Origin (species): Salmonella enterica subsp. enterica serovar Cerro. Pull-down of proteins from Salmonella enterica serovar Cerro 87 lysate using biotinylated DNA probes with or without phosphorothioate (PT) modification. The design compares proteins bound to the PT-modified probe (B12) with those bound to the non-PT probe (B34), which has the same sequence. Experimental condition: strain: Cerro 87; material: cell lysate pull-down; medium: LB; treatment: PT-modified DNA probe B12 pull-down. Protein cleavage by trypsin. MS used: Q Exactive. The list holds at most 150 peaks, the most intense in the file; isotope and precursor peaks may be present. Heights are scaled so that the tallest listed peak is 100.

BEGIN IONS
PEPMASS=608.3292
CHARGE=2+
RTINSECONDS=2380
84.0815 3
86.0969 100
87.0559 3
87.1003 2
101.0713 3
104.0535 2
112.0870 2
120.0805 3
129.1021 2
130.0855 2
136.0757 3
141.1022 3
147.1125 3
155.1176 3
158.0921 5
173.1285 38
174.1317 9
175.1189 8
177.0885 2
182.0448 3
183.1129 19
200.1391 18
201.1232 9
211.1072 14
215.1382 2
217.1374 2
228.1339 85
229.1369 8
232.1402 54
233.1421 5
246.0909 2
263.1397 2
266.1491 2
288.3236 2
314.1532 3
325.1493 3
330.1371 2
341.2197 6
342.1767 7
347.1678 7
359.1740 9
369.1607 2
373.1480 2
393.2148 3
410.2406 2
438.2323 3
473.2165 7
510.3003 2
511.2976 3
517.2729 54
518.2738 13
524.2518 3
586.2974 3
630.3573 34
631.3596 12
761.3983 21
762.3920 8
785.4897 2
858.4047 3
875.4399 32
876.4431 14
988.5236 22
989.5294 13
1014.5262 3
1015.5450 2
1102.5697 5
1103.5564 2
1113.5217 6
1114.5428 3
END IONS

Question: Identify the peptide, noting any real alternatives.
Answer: INLNMIGLDGR
Est. probability: 99%

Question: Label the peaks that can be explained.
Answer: y1 +R 175.12; y2 +G 232.14; y3 +D 347.17; y5 +GL 517.27; y6 +I 630.36; y7 +M 761.40; y8 +N 875.44; y9 +L 988.52; y10 +N 1102.57; b2 +IN 228.13; b3 +L 341.22; b5 +NM 586.30; y1-17 158.09; y3-17 330.14; b2-17 211.11; a2 200.14; internal NM 246.09; internal NLN 342.18; internal LNM 359.17; internal NLNM 473.22; L/I immonium 86.10; N immonium 87.06; M immonium 104.05; R-17 immonium 112.09; L/I immonium+i 87.10; b2+i 229.14; y2+i 233.14; y5+i 518.27; y6+i 631.36; y8+i 876.44; y9+i 989.53

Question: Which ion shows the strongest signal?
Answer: Peak at m/z 86.0969, assigned L/I immonium: the immonium ion of leucine or isoleucine.

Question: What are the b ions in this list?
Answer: b2, b3 and b5.

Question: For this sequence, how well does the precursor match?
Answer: The deviation from the calculated m/z of 608.3293 is -0.2 ppm.